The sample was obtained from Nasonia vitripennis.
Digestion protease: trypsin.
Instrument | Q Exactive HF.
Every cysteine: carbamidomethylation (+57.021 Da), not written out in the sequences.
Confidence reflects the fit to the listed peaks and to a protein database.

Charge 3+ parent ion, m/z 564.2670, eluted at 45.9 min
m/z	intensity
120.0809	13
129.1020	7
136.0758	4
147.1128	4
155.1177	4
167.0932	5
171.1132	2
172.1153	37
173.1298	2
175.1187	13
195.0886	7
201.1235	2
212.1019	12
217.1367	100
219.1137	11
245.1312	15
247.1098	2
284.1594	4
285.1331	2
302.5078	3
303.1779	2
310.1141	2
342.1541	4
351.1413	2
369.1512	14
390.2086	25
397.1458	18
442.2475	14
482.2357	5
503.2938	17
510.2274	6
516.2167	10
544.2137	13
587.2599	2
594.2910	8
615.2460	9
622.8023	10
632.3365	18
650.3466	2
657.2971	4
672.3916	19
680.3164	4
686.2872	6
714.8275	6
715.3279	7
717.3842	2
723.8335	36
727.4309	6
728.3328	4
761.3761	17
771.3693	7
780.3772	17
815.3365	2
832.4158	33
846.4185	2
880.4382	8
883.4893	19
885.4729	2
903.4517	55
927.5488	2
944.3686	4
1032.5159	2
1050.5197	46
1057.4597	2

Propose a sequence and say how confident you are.
MLSDGHFAAEEISQR (0.99)

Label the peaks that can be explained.
120.0809 is imm. F, 167.0932 is internal-GH-CO, 173.1298 is internal-LS-CO, 175.1187 is y1, 195.0886 is internal-GH, 201.1235 is internal-LS, 217.1367 is a2, 219.1137 is internal-FA, 245.1312 is b2, 285.1331 is internal-HF, 303.1779 is y2, 310.1141 is internal-DGH, 342.1541 is internal-GHF, 390.2086 is y3, 397.1458 is internal-SDGH, 503.2938 is y4, 594.2910 is y10(2+), 622.8023 is y11(2+), 632.3365 is y5, 680.3164 is y12(2+), 714.8275 is y13-H2O(2+), 715.3279 is y13-H2O(2+)+i, 723.8335 is y13(2+), 761.3761 is y6, 771.3693 is y14-H2O(2+), 780.3772 is y14(2+), 832.4158 is y7, 903.4517 is y8, 1032.5159 is y9-H2O, 1050.5197 is y9

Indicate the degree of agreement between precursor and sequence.
Theory gives m/z 564.2666; the error is then +0.7 ppm.